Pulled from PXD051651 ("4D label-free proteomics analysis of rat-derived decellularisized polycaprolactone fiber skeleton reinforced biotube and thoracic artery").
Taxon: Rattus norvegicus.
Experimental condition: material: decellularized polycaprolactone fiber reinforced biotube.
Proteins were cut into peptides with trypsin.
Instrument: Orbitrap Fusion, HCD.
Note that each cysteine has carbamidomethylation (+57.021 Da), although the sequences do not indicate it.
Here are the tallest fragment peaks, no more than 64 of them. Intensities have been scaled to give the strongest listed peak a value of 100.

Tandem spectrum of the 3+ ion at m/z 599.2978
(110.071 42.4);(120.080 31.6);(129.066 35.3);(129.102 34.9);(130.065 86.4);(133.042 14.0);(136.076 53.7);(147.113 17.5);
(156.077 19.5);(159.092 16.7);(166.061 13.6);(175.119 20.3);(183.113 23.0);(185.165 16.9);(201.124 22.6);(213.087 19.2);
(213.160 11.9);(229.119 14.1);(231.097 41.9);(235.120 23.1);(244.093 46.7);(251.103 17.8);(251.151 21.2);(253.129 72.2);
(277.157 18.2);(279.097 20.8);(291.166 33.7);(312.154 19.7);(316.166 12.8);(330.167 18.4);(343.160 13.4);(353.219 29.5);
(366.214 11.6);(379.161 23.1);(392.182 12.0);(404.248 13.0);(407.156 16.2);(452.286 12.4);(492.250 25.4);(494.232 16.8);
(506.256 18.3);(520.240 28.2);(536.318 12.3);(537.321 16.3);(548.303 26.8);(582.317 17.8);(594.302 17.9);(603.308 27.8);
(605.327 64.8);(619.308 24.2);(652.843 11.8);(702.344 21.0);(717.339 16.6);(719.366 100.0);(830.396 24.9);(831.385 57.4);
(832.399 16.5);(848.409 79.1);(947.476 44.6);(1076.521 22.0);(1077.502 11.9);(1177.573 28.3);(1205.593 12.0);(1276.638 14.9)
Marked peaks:
147.113 y1
291.166 y3
404.248 y4
548.303 y6
605.327 y7
719.366 y8
848.409 y9
947.476 y10
1076.521 y11
1177.573 y12
1276.638 y13
129.066 b2
244.093 b3
407.156 b4
520.240 b5
619.308 b6
1077.502 b10
129.102 y1-H2O
830.396 y9-H2O
702.344 b7-H2O
831.385 b8-H2O
379.161 a4
183.113 internal-VT-H2O
185.165 internal-LV-CO
201.124 internal-VT
213.087 internal-TE-H2O
213.160 internal-LV
229.119 internal-EV
231.097 internal-TE
251.103 internal-DY-CO
277.157 internal-YL
279.097 internal-DY
312.154 internal-VTE-H2O
330.167 internal-VTE
343.160 internal-VEN
392.182 internal-DYL
136.076 imm(Y)
Candidate peptides:
1. GADYLVTEVENGGSLGSK (confident)
Modified residues: none
Formula: C76H122N20O30
Calculated mass: 1794.8636 Da
Intensity explained: 63%
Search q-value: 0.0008
Observed mass: 1794.872 Da